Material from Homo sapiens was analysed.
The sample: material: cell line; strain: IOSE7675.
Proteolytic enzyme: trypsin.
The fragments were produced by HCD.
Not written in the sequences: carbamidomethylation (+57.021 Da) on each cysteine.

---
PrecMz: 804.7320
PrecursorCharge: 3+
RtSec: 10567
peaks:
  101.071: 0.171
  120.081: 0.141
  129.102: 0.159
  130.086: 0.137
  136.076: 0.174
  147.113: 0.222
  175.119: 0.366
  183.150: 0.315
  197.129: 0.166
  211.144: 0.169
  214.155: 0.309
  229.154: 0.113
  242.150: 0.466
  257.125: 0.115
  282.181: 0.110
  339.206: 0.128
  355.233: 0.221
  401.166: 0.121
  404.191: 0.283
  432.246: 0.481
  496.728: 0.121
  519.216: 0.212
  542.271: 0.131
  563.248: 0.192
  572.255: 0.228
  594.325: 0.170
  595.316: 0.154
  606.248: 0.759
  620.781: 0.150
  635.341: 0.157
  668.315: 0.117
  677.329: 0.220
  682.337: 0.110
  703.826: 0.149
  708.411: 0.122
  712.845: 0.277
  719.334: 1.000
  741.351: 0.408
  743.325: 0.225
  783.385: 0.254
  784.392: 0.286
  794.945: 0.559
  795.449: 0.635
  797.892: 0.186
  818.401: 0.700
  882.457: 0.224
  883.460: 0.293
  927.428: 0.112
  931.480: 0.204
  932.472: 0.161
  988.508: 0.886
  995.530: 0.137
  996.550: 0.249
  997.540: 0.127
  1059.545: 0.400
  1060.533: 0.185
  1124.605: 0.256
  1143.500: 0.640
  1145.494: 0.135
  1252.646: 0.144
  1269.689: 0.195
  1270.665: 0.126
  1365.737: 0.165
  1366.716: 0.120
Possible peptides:
1. ERGAGASGGPSTDPLAGLVLSDNDR - secure, 99%
Modified residues: none; Chemical formula: C98H162N32O39; Theoretical neutral mass: 2411.1677 Da; Precursor error: +2.7 ppm; Matched intensity: 59%; Protein's organism: Homo sapiens; Observed mass: 2411.174 Da; Residues whose order the peaks leave open: E1-A6, S7-S11, T12-D13, N23-D24
Annotated peaks:
y1	175.119
int PL-CO	183.150
int PL	211.144
int LAG	242.150
int GAGA	257.125
int PLA	282.181
int PLAG	339.206
int LAGL	355.233
int PSTD	401.166
y3	404.191
y4	519.216
b6	542.271
b13-H2O++	563.248
b13++	572.255
y5	606.248
b14++	620.781
y12++	635.341
b8-H2O	668.315
b15++	677.329
b16-H2O++	703.826
b16++	712.845
y6	719.334
b17++	741.351
b18++	797.892
y7	818.401
b11	927.428
y8	931.480
y9	988.508
y10	1059.545
b13	1143.500
y12-NH3	1252.646
y12	1269.689
y13-H2O	1366.716